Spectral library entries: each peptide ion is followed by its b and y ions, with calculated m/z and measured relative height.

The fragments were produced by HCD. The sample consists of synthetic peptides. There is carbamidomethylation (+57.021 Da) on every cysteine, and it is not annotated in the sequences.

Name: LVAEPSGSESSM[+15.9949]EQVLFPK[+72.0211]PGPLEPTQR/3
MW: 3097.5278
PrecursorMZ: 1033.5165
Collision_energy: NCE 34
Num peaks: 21
175.1190 111 y1
213.1598 97 b2
284.1969 92 b3
413.2395 143 b4
420.7323 46 y7++
497.7694 113 y9++
501.2780 191 y4
510.2922 36 b5
646.3539 79 y11++
719.8881 40 y12++
776.4301 90 y13++
840.4574 62 y7
870.4203 43 b9
897.4789 91 y8
957.4524 40 b10
994.5316 866 y9
1044.4844 66 b11
1179.5859 37 y20++
1291.7004 999 y11
1438.7689 180 y12
1551.8529 54 y13

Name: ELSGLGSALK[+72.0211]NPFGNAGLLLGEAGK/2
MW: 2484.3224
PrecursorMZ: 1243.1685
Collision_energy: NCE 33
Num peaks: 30
147.1128 53 y1
204.1343 151 y2
243.1339 55 b2
275.1714 261 y3
330.1660 26 b3
387.1874 112 b4
404.2140 67 y4
461.2354 543 y5
500.2715 51 b5
557.2930 42 b6
574.3195 369 y6
644.3250 18 b7
687.4036 342 y7
715.3621 115 b8
800.4876 77 y8
828.4462 90 b9
829.4490 35 y16++
857.5091 317 y9
928.5462 210 y10
1028.5623 59 b10
1041.5652 47 b21++
1042.5891 105 y11
1099.6106 317 y12
1142.6052 44 b11
1246.6790 108 y13
1343.7318 999 y14
1457.7747 403 y15
1657.8907 140 y16
1770.9749 74 y17
1842.0120 28 y18

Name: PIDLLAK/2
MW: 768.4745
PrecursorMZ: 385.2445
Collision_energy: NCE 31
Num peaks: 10
147.1128 960 y1
211.1441 441 b2
218.1499 323 y2
326.1711 640 b3
331.2340 203 y3
439.2551 428 b4
444.3181 95 y4
559.3450 999 y5
623.3763 201 b6
672.4291 671 y6

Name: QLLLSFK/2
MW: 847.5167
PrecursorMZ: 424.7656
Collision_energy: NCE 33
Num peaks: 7
147.1128 735 y1
242.1499 64 b2
294.1812 627 y2
381.2133 999 y3
494.2973 738 y4
607.3813 535 y5
702.4185 38 b6

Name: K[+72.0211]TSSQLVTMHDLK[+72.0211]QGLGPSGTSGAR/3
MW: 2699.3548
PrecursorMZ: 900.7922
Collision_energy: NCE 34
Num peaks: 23
175.1190 862 y1
302.1711 400 b2
303.1775 107 y3
366.6854 85 y8++
389.2031 118 b3
390.2096 148 y4
395.1961 121 y9++
480.2489 105 y11++
548.2787 211 y6
635.3107 116 y7
644.3362 258 y13++
732.3635 520 y8
789.3849 999 y9
826.9212 127 y16++
902.4690 231 y10
959.4905 754 y11
992.4995 141 y19++
1087.5491 552 y12
1200.1028 135 y23++
1287.6652 333 y13
1400.7493 234 y14
1515.7761 221 y15
1652.8351 169 y16

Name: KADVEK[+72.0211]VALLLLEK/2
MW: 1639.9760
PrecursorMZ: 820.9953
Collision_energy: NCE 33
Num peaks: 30
147.1128 556 y1
200.1394 191 b2
276.1554 524 y2
315.1663 335 b3
389.2395 576 y3
414.2347 224 b4
421.7345 112 b7++
457.2531 273 b8++
502.3235 453 y4
513.7951 197 b9++
543.2773 170 b5
570.3372 205 b10++
615.4076 270 y5
626.8792 56 b11++
728.4916 185 y6
743.3934 224 b6
799.5287 474 y7
842.4618 359 b7
898.5972 390 y8
913.4989 604 b8
1026.5830 993 b9
1098.7133 314 y9
1139.6670 999 b10
1227.7559 444 y10
1252.7511 579 b11
1326.8243 153 y11
1365.8352 112 b12
1441.8512 257 y12
1494.8778 86 b13
1512.8883 187 y13

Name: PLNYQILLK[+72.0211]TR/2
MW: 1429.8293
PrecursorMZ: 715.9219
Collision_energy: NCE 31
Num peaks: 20
175.1190 467 y1
211.1441 999 b2
276.1666 122 y2
325.1870 795 b3
351.7291 30 y5++
472.3004 15 y7++
476.2827 383 y3
488.2504 274 b4
589.3668 408 y4
616.3090 306 b5
667.3956 22 y10++
702.4509 654 y5
729.3930 23 b6
815.5349 518 y6
842.4771 57 b7
943.5935 569 y7
1106.6569 605 y8
1155.6772 27 b9
1220.6997 635 y9
1333.7838 31 y10

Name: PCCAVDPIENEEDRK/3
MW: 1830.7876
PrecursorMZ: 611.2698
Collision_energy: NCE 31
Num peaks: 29
147.1128 225 y1
258.0907 175 b2
303.2139 176 y2
338.6667 20 y5++
395.6881 57 y6++
418.1213 79 b3
418.2408 57 y3
460.2094 83 y7++
489.1584 122 b4
547.2834 253 y4
565.2778 315 y9++
588.2269 236 b5
622.7913 85 y10++
672.3255 65 y11++
676.3260 75 y5
703.2538 999 b6
707.8441 9 y12++
787.8594 112 y13++
790.3690 436 y6
800.3066 56 b7
843.3483 7 b14++
867.8747 72 y14++
913.3906 71 b8
919.4116 726 y7
1032.4956 110 y8
1129.5483 167 y9
1244.5753 51 y10
1343.6438 3 y11
1414.6809 17 y12

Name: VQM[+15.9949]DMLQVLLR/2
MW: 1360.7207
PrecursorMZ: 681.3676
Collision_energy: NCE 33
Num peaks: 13
175.1190 610 y1
228.1343 752 b2
288.2030 256 y2
375.1697 74 b3
401.2871 359 y3
490.1966 61 b4
500.3555 350 y4
628.4141 626 y5
734.3212 73 b6
741.4981 775 y6
872.5386 679 y7
987.5656 999 y8
1134.6010 884 y9